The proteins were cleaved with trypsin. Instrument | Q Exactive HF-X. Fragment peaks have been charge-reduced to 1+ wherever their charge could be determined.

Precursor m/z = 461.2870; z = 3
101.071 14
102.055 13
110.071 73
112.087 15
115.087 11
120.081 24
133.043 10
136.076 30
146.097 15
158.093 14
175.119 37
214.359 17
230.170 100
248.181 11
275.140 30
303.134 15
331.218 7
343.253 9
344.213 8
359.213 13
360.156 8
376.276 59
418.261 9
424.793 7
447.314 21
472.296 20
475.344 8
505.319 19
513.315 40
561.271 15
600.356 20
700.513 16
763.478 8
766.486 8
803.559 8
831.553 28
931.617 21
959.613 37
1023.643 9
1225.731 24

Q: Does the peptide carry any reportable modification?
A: Reportable modification: yes; a TMT 6/10/11-plex tag on the N-terminus.

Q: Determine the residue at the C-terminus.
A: That is arginine (R).

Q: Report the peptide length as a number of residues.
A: Its length is 10 residues.

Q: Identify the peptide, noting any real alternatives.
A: [TMT6plex]-ELQLRPLAGR
How sure: confident
Could also be: none

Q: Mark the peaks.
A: tag ion (230.170), y5 (513.315), y1 (175.119), b3 (600.356), b2 (472.296), imm R-NH3 (112.087), y1-NH3 (158.093), imm Q (101.071), imm E (102.055), b1 (359.213), y9 (1023.643), a1 (331.218)